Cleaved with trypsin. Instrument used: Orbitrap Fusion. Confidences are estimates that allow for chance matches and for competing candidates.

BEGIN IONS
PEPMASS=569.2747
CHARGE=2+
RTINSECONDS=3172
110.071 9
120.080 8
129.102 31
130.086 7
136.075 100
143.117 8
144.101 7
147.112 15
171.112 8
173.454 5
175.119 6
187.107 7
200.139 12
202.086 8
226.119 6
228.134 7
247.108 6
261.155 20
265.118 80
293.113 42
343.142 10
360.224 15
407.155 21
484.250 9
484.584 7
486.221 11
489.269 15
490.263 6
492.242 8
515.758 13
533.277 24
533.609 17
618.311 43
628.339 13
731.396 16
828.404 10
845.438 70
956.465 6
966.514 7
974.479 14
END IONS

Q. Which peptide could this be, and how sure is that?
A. YENIEEVNK [0.99]

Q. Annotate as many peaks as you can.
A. y1 at 147.112, y2 at 261.155, y3 at 360.224, y4 at 489.269, y5 at 618.311, y6 at 731.396, y7 at 845.438, y8 at 974.479, b2 at 293.113, b3 at 407.155, y1-H2O at 129.102, y1-NH3 at 130.086, y7-NH3 at 828.404, y8-H2O at 956.465, a2 at 265.118, internal NI-CO at 200.139, internal NI at 228.134, internal ENIE at 486.221, imm(Y) at 136.075